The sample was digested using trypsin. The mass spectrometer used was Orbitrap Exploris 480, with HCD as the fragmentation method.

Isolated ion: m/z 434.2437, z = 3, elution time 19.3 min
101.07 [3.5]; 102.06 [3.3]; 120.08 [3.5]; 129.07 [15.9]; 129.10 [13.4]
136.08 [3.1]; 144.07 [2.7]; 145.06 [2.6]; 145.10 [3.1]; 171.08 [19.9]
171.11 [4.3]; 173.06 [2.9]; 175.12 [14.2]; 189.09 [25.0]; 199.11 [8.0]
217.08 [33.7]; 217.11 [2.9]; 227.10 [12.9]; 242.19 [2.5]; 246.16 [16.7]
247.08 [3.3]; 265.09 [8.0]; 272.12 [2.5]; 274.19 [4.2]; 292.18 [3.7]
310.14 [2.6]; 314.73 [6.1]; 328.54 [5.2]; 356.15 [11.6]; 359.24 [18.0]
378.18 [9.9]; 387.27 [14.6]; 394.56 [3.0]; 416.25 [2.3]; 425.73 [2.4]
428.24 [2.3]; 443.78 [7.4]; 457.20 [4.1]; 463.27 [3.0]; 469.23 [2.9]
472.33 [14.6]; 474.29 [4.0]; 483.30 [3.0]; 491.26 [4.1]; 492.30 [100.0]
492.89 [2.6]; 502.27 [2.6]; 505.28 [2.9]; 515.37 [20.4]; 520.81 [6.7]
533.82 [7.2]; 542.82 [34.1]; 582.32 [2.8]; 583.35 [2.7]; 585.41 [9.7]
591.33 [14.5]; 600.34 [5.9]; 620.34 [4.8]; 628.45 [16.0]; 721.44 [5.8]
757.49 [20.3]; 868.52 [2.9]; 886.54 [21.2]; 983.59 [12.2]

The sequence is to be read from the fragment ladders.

The precursor at m/z 434.2437, charge 3+, has a neutral mass of 1299.709 Da.

The y series is read from the C-terminus and starts from water plus a proton (19.018):
y1 175.12: +156.10 = R
y2 274.19: +99.07 = V
y3 387.27: +113.08 = L/I
y4 515.37: +128.10 = K
y5 628.45: +113.08 = L/I
y6 757.49: +129.04 = E
y7 886.54: +129.05 = E
y8 983.59: +97.05 = P
From the last y ion to the intact peptide (MH+): 317.13 = a gap consistent with M + W

So far the sequence reads {317.13}PEELKLVR, with masses in place of the unread parts. Read L as L or I.

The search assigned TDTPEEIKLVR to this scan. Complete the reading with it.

Gap 317.13 -> TDT (317.122)
Total: 1299.703 Da calculated, 1299.709 Da from the precursor.

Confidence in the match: 99%
Peak labels: imm E 102.06; internal-TP-CO 171.11; y1 175.12; a2 189.09; internal-TP 199.11; b2 217.08; internal-PE 227.10; internal-IK 242.19; y2 274.19; y5^2 314.73; y8^3 328.54; internal-PEE 356.15; y3 387.27; p-H2O^3 428.24; y7^2 443.78; internal-TPEE 457.20; internal-PEEI 469.23; y8-H2O^2 483.30; y8^2 492.30; y4 515.37; y9-H2O^2 533.82; y9^2 542.82; y10-H2O^2 591.33; y10^2 600.34; y5 628.45; y6 757.49; y7 886.54; y8 983.59